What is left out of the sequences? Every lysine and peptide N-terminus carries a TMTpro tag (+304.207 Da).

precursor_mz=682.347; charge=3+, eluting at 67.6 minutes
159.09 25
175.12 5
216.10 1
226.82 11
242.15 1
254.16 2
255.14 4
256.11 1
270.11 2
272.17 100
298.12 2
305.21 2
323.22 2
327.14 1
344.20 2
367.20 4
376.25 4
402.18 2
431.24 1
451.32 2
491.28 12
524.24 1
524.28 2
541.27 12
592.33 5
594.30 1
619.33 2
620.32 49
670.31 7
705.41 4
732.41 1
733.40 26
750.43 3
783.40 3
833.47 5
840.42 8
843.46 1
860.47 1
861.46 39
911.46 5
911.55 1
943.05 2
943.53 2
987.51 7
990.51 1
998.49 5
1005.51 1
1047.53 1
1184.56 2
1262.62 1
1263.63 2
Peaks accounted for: 175.12 [y1 +R]; 272.17 [y2 +P]; 541.27 [y5 +PGD]; 670.31 [y6 +E]; 783.40 [y7 +I]; 840.42 [y8 +G]; 911.46 [y9 +A]; 998.49 [y10 +S]; 1184.56 [y11 +W]; 376.25 [b1 +A]; 491.28 [b2 +D]; 620.32 [b3 +Q(+0.98)]; 733.40 [b4 +I]; 861.46 [b5 +Q]; 1047.53 [b6 +W]; 1262.62 [b9 +SAG]; 254.16 [y2-H2O]; 255.14 [y2-NH3]; 327.14 [y6-NH3++]; 592.33 [a3]; 705.41 [a4]; 833.47 [a5]; 216.10 [int. SAG]; 242.15 [int. IQ]; 270.11 [int. PGD]; 402.18 [int. QWS]; 159.09 [immonium W]; 305.21 [whole tag]; 1263.63 [b9 iso1]
Rank 1: ADQ(+0.98)IQWSAGIEPGDPR (confident)
Elemental formula: C83[13C]7H138N22[15N]2O30
Calculated monoisotopic mass: 2044.0186 Da
Share of listed intensity explained: 87%
Backbone bonds with an ion: 13 of 15
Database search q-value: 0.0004
Observed mass: 2044.019 Da

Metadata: The proteins had been digested by trypsin. Analysis was carried out on Orbitrap Fusion Lumos.